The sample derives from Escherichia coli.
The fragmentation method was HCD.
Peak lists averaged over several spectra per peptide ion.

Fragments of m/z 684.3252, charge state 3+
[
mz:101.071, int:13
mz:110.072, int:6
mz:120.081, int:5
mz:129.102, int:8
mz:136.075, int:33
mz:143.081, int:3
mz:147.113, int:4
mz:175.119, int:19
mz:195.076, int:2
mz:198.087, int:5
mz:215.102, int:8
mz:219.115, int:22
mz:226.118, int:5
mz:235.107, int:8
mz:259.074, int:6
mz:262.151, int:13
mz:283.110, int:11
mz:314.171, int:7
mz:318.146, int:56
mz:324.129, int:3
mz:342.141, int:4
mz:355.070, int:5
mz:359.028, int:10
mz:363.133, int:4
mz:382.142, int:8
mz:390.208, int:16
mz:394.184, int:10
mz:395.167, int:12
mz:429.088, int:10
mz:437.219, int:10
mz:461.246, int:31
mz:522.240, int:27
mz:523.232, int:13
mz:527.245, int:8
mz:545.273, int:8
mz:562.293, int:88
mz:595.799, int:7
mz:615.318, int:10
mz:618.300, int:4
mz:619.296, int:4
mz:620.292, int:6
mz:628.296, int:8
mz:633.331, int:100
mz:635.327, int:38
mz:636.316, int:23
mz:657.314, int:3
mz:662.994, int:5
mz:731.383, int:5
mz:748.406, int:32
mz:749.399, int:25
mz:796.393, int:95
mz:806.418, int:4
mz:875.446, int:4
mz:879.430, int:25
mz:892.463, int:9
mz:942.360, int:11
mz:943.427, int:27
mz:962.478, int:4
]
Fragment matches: imm Q = 101.071 | imm H = 110.072 | imm Y = 136.075 | b2 = 143.081 | y1 = 175.119 | b4(2+) = 198.087 | int. YA = 235.107 | y2 = 262.151 | int. AN(deam)H = 324.129 | int. SQM(ox) = 363.133 | int. M(ox)YA = 382.142 | y3 = 390.208 | b4 = 395.167 | y4 = 461.246 | b5 = 523.232 | y9-H2O(2+) = 527.245 | y5-NH3 = 545.273 | y5 = 562.293 | y6-H2O = 615.318 | b6-H2O = 618.300 | b12(2+) = 628.296 | y6 = 633.331 | b6 = 636.316 | p-CH4SO(3+) = 662.994 | b7-H2O = 731.383 | b7 = 749.399 | y7 = 796.393 | b8 = 806.418 | b9-H2O = 875.446 | y8-CH4SO = 879.430 | y8 = 943.427 | b10-H2O = 962.478
Best hit: AAN(deam)HQIIGSSQM(ox)YATAQSR
Conf.: 0.99
PTMs: deamidation on N3 and oxidation on M12 | Formula: C84H135N27O31S | Intensity explained: 66% | Backbone bonds with an ion: 14 of 18 | Order taken from the database: N3-H4, S9-Q11